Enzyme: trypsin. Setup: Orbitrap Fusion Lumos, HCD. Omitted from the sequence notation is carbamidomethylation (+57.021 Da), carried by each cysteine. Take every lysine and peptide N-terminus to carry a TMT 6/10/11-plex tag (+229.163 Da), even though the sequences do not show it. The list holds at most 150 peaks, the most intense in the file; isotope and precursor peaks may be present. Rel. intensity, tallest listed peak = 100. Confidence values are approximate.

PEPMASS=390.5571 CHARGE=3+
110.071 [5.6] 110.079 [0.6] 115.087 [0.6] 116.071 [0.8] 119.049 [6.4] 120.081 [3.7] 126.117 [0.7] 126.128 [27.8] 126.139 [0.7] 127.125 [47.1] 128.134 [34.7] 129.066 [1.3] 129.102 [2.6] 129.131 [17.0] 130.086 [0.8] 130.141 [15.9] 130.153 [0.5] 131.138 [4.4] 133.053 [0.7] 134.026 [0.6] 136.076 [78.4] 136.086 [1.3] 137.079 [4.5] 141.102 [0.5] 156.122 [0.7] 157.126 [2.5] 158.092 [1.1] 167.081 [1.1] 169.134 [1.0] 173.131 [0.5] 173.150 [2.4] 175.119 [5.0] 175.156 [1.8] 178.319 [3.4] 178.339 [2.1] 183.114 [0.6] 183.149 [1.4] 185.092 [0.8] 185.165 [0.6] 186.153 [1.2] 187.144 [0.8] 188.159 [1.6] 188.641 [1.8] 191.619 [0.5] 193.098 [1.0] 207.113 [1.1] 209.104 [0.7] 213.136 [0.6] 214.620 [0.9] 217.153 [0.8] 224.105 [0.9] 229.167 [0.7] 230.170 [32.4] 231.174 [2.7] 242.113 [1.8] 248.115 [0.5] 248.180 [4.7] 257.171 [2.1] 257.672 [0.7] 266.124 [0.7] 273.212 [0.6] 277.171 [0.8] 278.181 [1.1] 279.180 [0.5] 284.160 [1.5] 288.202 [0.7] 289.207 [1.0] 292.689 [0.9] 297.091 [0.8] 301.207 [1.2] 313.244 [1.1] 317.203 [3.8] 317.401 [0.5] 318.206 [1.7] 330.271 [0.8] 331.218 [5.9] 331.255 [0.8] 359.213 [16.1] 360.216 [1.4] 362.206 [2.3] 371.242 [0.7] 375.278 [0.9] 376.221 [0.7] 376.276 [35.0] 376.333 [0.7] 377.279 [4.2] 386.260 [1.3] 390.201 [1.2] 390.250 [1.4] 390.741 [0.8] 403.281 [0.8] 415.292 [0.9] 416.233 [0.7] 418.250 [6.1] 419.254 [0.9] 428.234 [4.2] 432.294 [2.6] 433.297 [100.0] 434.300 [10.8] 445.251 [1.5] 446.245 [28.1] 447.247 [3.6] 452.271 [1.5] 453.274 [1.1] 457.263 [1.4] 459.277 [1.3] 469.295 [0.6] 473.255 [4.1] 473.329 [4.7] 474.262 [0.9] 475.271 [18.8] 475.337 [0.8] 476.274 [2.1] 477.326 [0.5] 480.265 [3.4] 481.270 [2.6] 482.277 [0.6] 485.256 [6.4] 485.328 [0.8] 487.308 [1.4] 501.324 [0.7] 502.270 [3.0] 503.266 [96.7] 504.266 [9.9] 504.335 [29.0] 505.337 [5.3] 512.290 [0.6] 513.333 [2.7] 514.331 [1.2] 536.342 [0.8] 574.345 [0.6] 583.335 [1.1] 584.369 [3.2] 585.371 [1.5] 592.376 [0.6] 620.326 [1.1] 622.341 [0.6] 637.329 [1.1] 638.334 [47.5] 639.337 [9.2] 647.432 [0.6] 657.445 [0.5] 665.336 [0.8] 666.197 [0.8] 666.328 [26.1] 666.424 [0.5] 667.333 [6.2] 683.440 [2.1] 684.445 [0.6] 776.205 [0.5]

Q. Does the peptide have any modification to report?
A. No reportable modification.

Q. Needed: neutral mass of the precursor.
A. Taking the proton mass 1.00728 off the m/z and then multiplying by 3 gives 1168.649 Da.

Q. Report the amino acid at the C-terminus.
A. The residue is lysine (K).

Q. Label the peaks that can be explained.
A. reporter ion (126.117), reporter ion (126.128), reporter ion (127.125), reporter ion (128.134), int(AG) (129.066), reporter ion (129.131), reporter ion (130.141), reporter ion (131.138), immonium Y (136.076), immonium Y iso1 (137.079), y1^2+ (188.641), y2^2+ (217.153), intact tag (230.170), intact tag iso1 (231.174), a1 (331.218), b1 (359.213), b1 iso1 (360.216), y1 (376.276), y1 iso1 (377.279), a2 (418.250), a2 iso1 (419.254), b2-H2O (428.234), y2 (433.297), y2 iso1 (434.300), b2 (446.245), b2 iso1 (447.247), a3 (475.271), a3 iso1 (476.274), b3-H2O (485.256), y3-NH3 (487.308), b3 (503.266), b3 iso1 (504.266), y3 (504.335), y3 iso1 (505.337), a4 (638.334), a4 iso1 (639.337), b4 (666.328), b4 iso1 (667.333)

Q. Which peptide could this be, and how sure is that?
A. ESGYAGK (prob. 99%)

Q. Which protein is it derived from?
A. GMP synthase [glutamine-hydrolyzing] (GMPS, P49915), residues 601 to 607.